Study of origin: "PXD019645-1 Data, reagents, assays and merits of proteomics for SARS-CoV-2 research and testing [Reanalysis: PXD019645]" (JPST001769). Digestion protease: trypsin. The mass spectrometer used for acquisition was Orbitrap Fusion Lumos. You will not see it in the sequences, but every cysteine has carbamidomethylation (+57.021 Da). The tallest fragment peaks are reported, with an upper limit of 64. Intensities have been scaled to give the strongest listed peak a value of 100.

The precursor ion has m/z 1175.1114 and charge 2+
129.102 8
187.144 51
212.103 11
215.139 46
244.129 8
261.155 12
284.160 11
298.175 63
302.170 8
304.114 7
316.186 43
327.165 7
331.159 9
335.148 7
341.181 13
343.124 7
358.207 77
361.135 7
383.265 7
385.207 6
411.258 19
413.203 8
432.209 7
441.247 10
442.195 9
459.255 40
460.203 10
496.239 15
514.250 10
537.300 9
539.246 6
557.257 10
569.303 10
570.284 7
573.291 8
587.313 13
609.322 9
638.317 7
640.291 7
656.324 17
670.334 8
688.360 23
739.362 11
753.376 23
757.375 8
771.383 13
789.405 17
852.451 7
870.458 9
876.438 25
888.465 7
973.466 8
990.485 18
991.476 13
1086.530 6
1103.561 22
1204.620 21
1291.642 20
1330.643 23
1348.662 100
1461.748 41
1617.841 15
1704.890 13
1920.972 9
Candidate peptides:
- TITISESGVIGSTLNSTTQTPNK (prob. 99%)
Precursor error: +0.5 ppm; Bond coverage: 17 of 22; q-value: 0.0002
What each peak is:
- y13, 1348.662
- y3, 358.207
- b3-H2O, 298.175
- a2, 187.144
- b2, 215.139
- b3, 316.186
- y14, 1461.748
- y4, 459.255
- y8, 876.438
- y13-H2O, 1330.643
- y6, 688.360
- y10, 1103.561
- y11, 1204.620
- y12, 1291.642
- b4-H2O, 411.258
- y9, 990.485
- b8, 789.405
- y16, 1617.841
- y17, 1704.890
- y5, 587.313
- y3-NH3, 341.181
- b8-H2O, 771.383
- y2, 261.155
- int(TIS-H2O), 284.160
- int(PN), 212.103
- y5-H2O, 569.303
- y4-H2O, 441.247
- int(TTQ), 331.159
- b9-H2O, 870.458
- y9-NH3, 973.466
- y1-H2O, 129.102
- int(TIS), 302.170
- y2-NH3, 244.129
- y5-NH3, 570.284
- b9, 888.465
- int(SESG), 361.135
- int(QTP), 327.165
- int(SES), 304.114
- int(TTQT), 432.209
- y10-NH3, 1086.530